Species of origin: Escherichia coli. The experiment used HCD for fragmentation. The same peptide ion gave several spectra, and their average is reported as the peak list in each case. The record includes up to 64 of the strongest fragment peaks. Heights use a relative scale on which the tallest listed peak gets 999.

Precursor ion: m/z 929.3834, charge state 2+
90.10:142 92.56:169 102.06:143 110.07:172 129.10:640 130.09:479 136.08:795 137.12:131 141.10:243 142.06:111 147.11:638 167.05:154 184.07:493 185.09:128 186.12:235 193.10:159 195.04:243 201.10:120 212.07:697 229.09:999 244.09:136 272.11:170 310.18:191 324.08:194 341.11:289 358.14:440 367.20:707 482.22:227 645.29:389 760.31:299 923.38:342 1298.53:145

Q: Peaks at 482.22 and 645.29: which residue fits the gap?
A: Observed difference: 163.07. Matching residue: tyrosine (Y). Residue mass: 163.06.

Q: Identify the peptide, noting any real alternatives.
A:
- NNETTSC(cam)KYDYDGYK	confident

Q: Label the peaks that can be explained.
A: 102.06 imm. E | 129.10 y1-H2O | 130.09 y1-NH3 | 136.08 imm. Y | 147.11 y1 | 201.10 a2 | 212.07 b2-NH3 | 229.09 b2 | 244.09 internal-NE | 310.18 y2 | 341.11 b3-NH3 | 358.14 b3 | 367.20 y3 | 482.22 y4 | 645.29 y5 | 760.31 y6 | 923.38 y7 | 1298.53 y10

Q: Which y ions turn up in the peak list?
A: y1, y2, y3, y4, y5, y6, y7 and y10.

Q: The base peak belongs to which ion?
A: At m/z 229.09: b2, corresponding to the first 2 residues (NN), charge 1+.

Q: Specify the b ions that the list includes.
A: b2 and b3.